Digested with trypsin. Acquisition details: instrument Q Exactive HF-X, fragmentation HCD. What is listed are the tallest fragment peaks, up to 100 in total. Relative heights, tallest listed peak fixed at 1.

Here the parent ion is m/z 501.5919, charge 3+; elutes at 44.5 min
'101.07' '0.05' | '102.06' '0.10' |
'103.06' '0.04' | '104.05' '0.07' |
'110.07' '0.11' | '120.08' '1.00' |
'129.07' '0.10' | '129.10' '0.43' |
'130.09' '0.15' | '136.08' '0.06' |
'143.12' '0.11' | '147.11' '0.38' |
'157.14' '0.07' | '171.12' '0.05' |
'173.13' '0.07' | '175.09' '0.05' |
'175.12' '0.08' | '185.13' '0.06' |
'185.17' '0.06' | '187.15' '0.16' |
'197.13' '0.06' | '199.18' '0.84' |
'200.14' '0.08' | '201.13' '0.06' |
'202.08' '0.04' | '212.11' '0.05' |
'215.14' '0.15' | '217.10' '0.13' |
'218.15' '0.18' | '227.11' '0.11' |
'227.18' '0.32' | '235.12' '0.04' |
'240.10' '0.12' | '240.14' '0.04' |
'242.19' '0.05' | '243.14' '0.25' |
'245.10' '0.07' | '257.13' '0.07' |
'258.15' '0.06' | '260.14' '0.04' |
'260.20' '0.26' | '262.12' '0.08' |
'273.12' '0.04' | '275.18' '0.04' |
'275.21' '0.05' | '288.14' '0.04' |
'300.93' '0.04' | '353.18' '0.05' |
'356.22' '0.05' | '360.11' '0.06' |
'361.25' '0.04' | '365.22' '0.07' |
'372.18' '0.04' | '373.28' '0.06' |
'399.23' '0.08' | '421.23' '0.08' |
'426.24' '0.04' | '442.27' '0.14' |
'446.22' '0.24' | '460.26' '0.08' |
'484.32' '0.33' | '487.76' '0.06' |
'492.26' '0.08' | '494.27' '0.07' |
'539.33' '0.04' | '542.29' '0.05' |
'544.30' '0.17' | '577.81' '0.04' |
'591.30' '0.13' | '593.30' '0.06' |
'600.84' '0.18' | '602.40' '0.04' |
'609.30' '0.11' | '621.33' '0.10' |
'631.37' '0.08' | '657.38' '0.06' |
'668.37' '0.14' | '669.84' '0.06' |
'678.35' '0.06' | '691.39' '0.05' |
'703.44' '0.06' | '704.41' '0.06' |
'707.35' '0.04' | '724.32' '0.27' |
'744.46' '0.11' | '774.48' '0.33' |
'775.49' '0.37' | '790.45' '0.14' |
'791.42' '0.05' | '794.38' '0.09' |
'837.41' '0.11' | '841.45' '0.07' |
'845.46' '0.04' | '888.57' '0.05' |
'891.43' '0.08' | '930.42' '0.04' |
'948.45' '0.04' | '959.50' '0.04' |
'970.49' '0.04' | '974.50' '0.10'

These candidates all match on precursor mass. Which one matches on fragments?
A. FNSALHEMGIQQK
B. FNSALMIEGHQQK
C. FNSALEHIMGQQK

C; FNSALEHIMGQQK.

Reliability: 99%
Peak identities: 101.07: Q immonium | 102.06: E immonium | 104.05: M immonium | 110.07: H immonium | 120.08: F immonium | 129.10: y1-H2O | 130.09: y1-NH3 | 147.11: y1 | 245.10: b2-NH3 | 258.15: y2-NH3 | 262.12: b2 | 273.12: int(NSA) | 275.18: y2 | 421.23: y7^2 | 460.26: y4 | 542.29: y9^2 | 577.81: y10^2 | 591.30: y5 | 621.33: y11^2 | 669.84: y12-NH3^2 | 678.35: y12^2 | 841.45: y7 | 970.49: y8